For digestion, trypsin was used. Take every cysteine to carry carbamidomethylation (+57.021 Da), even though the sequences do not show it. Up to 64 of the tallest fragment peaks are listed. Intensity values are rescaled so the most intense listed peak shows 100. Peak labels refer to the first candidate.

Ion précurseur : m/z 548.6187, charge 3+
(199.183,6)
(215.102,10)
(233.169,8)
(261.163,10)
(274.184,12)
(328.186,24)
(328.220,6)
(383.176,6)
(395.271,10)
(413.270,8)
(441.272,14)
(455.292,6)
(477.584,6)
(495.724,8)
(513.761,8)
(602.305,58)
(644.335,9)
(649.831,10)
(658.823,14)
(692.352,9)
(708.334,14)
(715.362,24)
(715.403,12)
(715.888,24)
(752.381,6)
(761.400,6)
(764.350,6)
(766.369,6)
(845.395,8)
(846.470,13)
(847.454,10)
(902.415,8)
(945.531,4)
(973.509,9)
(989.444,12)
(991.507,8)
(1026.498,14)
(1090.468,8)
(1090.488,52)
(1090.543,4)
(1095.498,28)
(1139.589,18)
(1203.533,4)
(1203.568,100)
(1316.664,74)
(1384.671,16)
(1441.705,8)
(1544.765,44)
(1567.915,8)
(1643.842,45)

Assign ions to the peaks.
274.184 = y(2)+ +VR, 708.334 = y(6)+, 845.395 = y(7)+ +H, 902.415 = y(8)+ +G, 989.444 = y(9)+ +S, 1090.488 = y(10)+ +T, 1203.568 = y(11)+ +L, 1316.664 = y(12)+ +I, 658.823 = y(12)++, 1544.765 = y(14)+ +DI, 215.102 = b(2)+ +VD, 328.186 = b(3)+ +I, 441.272 = b(4)+ +I, 644.335 = y(6)-CH4SO+, 1026.498 = y(10)-CH4SO+, 649.831 = y(12)-H2O++, 1643.842 = precursor+, 328.220 = internal-ILT

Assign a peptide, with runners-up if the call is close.
VDIILTSGHGM[+15.9949]TEVR - 0.99